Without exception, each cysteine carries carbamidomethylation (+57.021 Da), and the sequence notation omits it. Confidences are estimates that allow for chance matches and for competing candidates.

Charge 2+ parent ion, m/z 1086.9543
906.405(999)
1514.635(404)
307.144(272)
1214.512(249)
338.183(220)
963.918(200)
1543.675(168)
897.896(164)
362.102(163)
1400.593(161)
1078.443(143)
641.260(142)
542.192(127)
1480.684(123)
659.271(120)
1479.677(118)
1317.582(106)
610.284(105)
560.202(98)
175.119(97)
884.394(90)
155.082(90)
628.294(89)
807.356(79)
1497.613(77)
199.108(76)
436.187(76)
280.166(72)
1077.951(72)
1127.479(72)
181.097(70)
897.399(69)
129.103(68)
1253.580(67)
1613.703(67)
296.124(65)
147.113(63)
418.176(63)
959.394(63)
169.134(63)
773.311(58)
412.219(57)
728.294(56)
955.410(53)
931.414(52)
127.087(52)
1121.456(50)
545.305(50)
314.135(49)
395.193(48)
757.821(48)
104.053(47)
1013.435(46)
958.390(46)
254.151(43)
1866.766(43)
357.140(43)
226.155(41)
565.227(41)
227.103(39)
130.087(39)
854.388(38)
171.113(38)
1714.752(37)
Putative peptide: MDDPTVNWSNERYEECK, probability 0.99
Molecular formula: C90H133N25O34S2
Precursor mass error: +2.4 ppm
Intensity explained: 73%
Source protein: Eukaryotic peptide chain release factor GTP-binding subunit ERF3A (GSPT1, P15170)
Position in protein: 222-238
Precursor neutral mass: 2171.894 Da
Annotation: y14^2+ at 906.405 | y11 at 1514.635 | y2 at 307.144 | y9 at 1214.512 | y15^2+ at 963.918 | y14-NH3^2+ at 897.896 | b3 at 362.102 | y10 at 1400.593 | p-NH3^2+ at 1078.443 | b6-H2O at 641.260 | b5-H2O at 542.192 | b6 at 659.271 | b5 at 560.202 | y6 at 884.394 | y12^2+ at 807.356 | y11-NH3 at 1497.613 | internal PT at 199.108 | y3 at 436.187 | p-H2O^2+ at 1077.951 | y8 at 1127.479 | internal PT-H2O at 181.097 | y14-H2O^2+ at 897.399 | y1-H2O at 129.103 | y12 at 1613.703 | internal DPT-H2O at 296.124 | y1 at 147.113 | y3-H2O at 418.176 | b8 at 959.394 | b7 at 773.311 | internal PTVN at 412.219 | y5 at 728.294 | y15-NH3^2+ at 955.410 | internal DPT at 314.135 | y11^2+ at 757.821 | imm. M at 104.053 | y7 at 1013.435 | b15 at 1866.766 | y4 at 565.227 | y1-NH3 at 130.087 | internal PT-CO at 171.113 | y13 at 1714.752

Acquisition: The sample was obtained from Homo sapiens. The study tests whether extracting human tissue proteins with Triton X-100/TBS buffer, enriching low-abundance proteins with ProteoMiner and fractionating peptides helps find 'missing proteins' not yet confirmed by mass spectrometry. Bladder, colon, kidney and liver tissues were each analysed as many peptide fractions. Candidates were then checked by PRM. Sample details: material: bladder tissue; method: LC-MS/MS, Q Exactive HF. The protease used was trypsin. How were the ions fragmented? By HCD.